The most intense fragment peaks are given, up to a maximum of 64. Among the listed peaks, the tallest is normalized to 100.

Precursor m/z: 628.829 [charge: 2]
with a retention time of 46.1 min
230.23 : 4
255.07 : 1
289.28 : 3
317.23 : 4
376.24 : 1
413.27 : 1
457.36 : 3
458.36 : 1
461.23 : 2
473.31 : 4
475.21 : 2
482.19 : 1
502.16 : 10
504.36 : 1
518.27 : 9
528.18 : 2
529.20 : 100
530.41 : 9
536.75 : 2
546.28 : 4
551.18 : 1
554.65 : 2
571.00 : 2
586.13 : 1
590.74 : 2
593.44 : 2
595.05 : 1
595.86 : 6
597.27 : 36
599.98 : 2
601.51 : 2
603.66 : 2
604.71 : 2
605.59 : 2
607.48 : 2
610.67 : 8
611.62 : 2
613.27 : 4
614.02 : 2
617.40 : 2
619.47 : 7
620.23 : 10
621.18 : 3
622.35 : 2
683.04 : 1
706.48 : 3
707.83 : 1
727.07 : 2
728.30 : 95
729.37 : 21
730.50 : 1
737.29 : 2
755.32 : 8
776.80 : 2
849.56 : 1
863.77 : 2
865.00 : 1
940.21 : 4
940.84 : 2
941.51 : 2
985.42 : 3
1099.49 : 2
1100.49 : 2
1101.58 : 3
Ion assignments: 502.16: y4, 728.30: y6 +PE, 317.23: b1 +[TMT6plex]-S, 529.20: b3 +PD, 755.32: b5 +PE, 985.42: b7 +MV, 613.27: y5-H2O, 289.28: a1, 729.37: y6 isotope
Suggested sequence: [TMT6plex]-SPDPEMVPR (0.80)
Precursor neutral mass: 1255.643 Da

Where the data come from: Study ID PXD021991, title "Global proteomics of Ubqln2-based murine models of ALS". The study covers Homo sapiens and Mus musculus. Recorded for this sample: material: hippocampus; tmt channels: Ubqln2 knockout and wild type littermates mixed; method: TMT10-plex SPS-MS3, Orbitrap Fusion; fraction: 7. Digestion protease: trypsin. Fragmentation was carried out by CID. Low-resolution MS/MS; allow 0.5 m/z on fragment masses.